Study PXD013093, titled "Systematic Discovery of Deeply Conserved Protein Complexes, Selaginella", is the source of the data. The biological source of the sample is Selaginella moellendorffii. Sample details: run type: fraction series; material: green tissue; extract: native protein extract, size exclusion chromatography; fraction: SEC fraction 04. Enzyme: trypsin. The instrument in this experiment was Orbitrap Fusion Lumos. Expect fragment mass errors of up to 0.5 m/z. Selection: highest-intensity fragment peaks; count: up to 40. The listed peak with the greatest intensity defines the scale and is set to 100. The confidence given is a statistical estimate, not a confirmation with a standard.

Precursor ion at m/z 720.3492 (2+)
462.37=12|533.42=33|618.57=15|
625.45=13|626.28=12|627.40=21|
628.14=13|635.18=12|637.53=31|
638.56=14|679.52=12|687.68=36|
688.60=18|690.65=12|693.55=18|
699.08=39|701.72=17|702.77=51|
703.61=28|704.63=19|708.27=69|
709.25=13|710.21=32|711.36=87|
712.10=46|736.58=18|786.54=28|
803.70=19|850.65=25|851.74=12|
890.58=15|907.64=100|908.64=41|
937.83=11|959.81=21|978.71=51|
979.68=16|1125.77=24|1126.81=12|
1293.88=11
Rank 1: GEQFAGNVNTQFK, probability 99%
Modified residues: none
Chemical formula: C63H94N18O21
Matched intensity: 49%
Backbone bonds with an ion: 7 of 12
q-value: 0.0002
Source protein: Uncharacterized protein (SELMODRAFT_143103, D8R0W2)
Protein positions: 49-61
Taxon: Selaginella moellendorffii
Measured neutral mass: 1438.684 Da
Order not fixed by the main ion series: G1-Q3, N9-F12
Peak assignments:
462.37=12 b4|533.42=33 b5|618.57=15 unassigned|
625.45=13 unassigned|626.28=12 unassigned|627.40=21 unassigned|
628.14=13 unassigned|635.18=12 unassigned|637.53=31 y5|
638.56=14 y5 M+1|679.52=12 unassigned|687.68=36 unassigned|
688.60=18 unassigned|690.65=12 unassigned|693.55=18 unassigned|
699.08=39 unassigned|701.72=17 unassigned|702.77=51 unassigned|
703.61=28 unassigned|704.63=19 unassigned|708.27=69 unassigned|
709.25=13 unassigned|710.21=32 unassigned|711.36=87 precursor-H2O^2+|
712.10=46 unassigned|736.58=18 y6|786.54=28 b8-NH3|
803.70=19 unassigned|850.65=25 y7|851.74=12 y7 M+1|
890.58=15 y8-NH3|907.64=100 y8|908.64=41 y8 M+1|
937.83=11 unassigned|959.81=21 unassigned|978.71=51 y9|
979.68=16 y9 M+1|1125.77=24 y10|1126.81=12 y10 M+1|
1293.88=11 b12